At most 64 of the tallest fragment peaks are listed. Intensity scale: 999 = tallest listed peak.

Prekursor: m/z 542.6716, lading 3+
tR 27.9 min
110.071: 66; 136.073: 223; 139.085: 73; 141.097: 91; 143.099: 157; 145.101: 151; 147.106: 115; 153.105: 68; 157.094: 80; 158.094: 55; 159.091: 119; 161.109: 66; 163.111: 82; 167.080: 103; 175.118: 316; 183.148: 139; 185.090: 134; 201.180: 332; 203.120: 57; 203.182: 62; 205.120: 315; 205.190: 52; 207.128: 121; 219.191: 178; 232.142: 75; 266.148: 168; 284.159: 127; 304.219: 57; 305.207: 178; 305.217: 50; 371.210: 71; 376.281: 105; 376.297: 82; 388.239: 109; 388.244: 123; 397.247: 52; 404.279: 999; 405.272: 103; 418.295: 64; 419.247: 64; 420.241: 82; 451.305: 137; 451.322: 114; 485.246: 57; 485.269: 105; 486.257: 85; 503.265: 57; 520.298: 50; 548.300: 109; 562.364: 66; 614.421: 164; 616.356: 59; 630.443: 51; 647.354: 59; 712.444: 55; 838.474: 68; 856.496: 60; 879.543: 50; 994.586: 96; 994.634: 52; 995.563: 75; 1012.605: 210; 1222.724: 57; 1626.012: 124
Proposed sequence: [+304.2054]-VPIPSVILN[+0.9840]GRR
Posterior probability: 0.98
Other candidates: none close
Modified residues: an iTRAQ 8-plex tag on the N-terminus and deamidation on N9
Elemental formula: C66[13C]7H128N21[15N]O19
Calculated monoisotopic mass: 1624.9931 Da
Backbone bonds with an ion: 6 of 11
Source protein: Catalase (Ahy_A07g034852, A0A445CCX1)
Species: Arachis hypogaea
Observed mass: 1624.993 Da
Assigned peaks:
110.071: 66 [none]; 136.073: 223 [none]; 139.085: 73 [none]; 141.097: 91 [none]; 143.099: 157 [none]; 145.101: 151 [none]; 147.106: 115 [none]; 153.105: 68 [none]; 157.094: 80 [none]; 158.094: 55 [y1-NH3]; 159.091: 119 [none]; 161.109: 66 [none]; 163.111: 82 [none]; 167.080: 103 [none]; 175.118: 316 [y1]; 183.148: 139 [none]; 185.090: 134 [none]; 201.180: 332 [none]; 203.120: 57 [none]; 203.182: 62 [none]; 205.120: 315 [none]; 205.190: 52 [none]; 207.128: 121 [none]; 219.191: 178 [none]; 232.142: 75 [none]; 266.148: 168 [int PSV-H2O]; 284.159: 127 [int PSV]; 304.219: 57 [none]; 305.207: 178 [none]; 305.217: 50 [none]; 371.210: 71 [y3-NH3]; 376.281: 105 [a1]; 376.297: 82 [none]; 388.239: 109 [none]; 388.244: 123 [y3]; 397.247: 52 [int IPSV]; 404.279: 999 [b1]; 405.272: 103 [none]; 418.295: 64 [none]; 419.247: 64 [none]; 420.241: 82 [none]; 451.305: 137 [none]; 451.322: 114 [none]; 485.246: 57 [none]; 485.269: 105 [none]; 486.257: 85 [none]; 503.265: 57 [y4]; 520.298: 50 [none]; 548.300: 109 [none]; 562.364: 66 [none]; 614.421: 164 [b3]; 616.356: 59 [y5]; 630.443: 51 [none]; 647.354: 59 [none]; 712.444: 55 [none]; 838.474: 68 [none]; 856.496: 60 [none]; 879.543: 50 [none]; 994.586: 96 [y9-H2O]; 994.634: 52 [none]; 995.563: 75 [y9-NH3]; 1012.605: 210 [y9]; 1222.724: 57 [y11]; 1626.012: 124 [prec]

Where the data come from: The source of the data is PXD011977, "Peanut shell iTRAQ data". Source organism: Arachis hypogaea. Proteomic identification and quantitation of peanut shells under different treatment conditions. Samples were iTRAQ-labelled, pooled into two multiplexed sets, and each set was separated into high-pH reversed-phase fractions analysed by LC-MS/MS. Sample details: run type: fraction series; material: shell; extract: high-pH reversed-phase peptide fraction; itraq channels: mixed treatment conditions. Enzymatic digestion was performed using trypsin. Instrument | TripleTOF 5600.